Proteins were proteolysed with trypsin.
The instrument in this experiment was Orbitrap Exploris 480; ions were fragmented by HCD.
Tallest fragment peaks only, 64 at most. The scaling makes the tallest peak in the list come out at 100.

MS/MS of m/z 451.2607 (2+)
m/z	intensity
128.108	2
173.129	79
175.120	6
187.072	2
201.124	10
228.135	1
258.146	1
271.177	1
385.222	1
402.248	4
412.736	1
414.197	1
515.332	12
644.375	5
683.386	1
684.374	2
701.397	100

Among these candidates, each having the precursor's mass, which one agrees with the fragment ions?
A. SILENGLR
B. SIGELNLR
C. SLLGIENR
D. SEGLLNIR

Option: B; peptide: SIGELNLR.

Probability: 99%
Assignments: 701.397 is y6 | 173.129 is a2 | 515.332 is y4 | 201.124 is b2 | 175.120 is y1 | 644.375 is y5 | 402.248 is y3 | 684.374 is y6-NH3 | 187.072 is int. GE | 385.222 is y3-NH3 | 258.146 is b3 | 683.386 is y6-H2O | 414.197 is int. GELN | 271.177 is y2-NH3 | 228.135 is int. LN